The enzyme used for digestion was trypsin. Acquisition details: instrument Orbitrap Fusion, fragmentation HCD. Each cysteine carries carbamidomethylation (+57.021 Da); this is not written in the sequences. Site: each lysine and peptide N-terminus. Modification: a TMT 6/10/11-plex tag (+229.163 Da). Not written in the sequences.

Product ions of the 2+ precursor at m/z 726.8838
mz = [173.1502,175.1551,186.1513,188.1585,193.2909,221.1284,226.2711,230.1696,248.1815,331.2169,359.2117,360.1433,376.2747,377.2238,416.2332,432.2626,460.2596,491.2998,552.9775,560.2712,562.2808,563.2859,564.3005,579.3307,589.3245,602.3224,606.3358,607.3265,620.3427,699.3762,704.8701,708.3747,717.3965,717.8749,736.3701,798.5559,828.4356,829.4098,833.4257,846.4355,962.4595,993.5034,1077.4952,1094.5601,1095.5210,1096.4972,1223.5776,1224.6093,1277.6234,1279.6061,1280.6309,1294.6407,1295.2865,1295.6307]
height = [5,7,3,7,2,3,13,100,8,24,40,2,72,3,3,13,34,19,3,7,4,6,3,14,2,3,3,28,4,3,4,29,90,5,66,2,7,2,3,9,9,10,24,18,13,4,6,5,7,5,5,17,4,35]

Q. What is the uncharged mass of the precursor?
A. That works out to 1451.753 Da: (m/z − 1.00728) × 2.

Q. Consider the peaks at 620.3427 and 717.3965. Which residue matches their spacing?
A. For a gap of 97.0538, the match is proline (P), with residue mass 97.0528.

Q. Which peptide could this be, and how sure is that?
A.
  ETFEPEDK, probability 99%

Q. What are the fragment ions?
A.
y1	376.2747
y2	491.2998
y3	620.3427
y4	717.3965
y5	846.4355
y6	993.5034
y7	1094.5601
b1	359.2117
b2	460.2596
b3	607.3265
b4	736.3701
b5	833.4257
b6	962.4595
b7	1077.4952
y4-H2O	699.3762
y5-H2O	828.4356
y5-NH3	829.4098
b3-H2O	589.3245
a1	331.2169
a2	432.2626
a3	579.3307
a4	708.3747
parent-H2O++	717.8749
intact tag	230.1696

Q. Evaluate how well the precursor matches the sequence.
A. The calculated m/z equals 726.8848; accordingly, the error equals -1.3 ppm.